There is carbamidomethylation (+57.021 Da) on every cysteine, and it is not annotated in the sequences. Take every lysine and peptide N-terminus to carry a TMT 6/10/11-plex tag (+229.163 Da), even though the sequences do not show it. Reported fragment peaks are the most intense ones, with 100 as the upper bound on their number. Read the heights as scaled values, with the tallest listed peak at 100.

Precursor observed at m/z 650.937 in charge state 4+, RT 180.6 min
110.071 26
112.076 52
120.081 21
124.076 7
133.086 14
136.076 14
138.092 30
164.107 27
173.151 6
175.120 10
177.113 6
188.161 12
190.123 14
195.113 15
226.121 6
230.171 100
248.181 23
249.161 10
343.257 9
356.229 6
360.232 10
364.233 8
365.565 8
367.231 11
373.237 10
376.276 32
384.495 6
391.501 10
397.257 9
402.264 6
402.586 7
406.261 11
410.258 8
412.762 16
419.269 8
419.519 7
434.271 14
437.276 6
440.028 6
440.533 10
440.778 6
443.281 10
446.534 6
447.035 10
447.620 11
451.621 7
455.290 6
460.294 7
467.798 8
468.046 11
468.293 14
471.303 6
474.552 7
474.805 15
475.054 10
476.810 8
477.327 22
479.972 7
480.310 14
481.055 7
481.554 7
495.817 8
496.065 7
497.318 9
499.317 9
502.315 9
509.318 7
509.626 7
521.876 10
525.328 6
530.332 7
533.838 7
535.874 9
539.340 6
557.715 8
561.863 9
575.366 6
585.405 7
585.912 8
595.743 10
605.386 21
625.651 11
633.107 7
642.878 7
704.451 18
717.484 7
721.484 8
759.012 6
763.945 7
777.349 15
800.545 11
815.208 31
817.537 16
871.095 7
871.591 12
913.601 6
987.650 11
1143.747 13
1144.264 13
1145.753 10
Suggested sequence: LGLKSLVSKGILVQTK [very likely]
Modifications: only the fixed ones | Intensity explained: 23% | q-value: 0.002
Fragment assignments: 230.171 -> cleaved tag; 343.257 -> b1; 376.276 -> y1; 460.294 -> y2-NH3; 477.327 -> y2; 535.874 -> b6^2; 557.715 -> b10^3; 585.405 -> b7^2; 605.386 -> y3; 633.107 -> b12^3; 704.451 -> y4; 817.537 -> y5; 913.601 -> y6-NH3; 987.650 -> y7

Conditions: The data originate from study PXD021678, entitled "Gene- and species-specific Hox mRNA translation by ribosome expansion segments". Organism of origin: Mus musculus. The study asks how a stem-loop in the 5' UTR of mouse Hoxa9 mRNA recruits ribosomes through rRNA expansion segment ES9S. RNA-protein complexes were pulled down with 4xS1m-aptamer fusion RNAs (Hoxa9 elements P3 and P4 in C3H/10T1/2 cell lysate; Hoxa9 IRES180 and an unrelated viral IRES in E11.5 embryo lysate) against an aptamer-only control, and quantified by TMT 6plex. 4xS1m aptamer RNA affinity pulldown from cryomilled lysates, RNase A elution, reduction/alkylation, trypsin digestion, C18 desalting, TMT 6plex labelling; nano-UPLC C18 180 min gradient, Orbitrap Elite data-dependent top-15 HCD. Conditions of this sample: strain: C3H/10T1/2; material: cell lysate; extract: 4xS1m aptamer RNA pulldown, RNase A eluate. Protein cleavage by trypsin. Spectra were recorded on LTQ Orbitrap Elite using HCD fragmentation.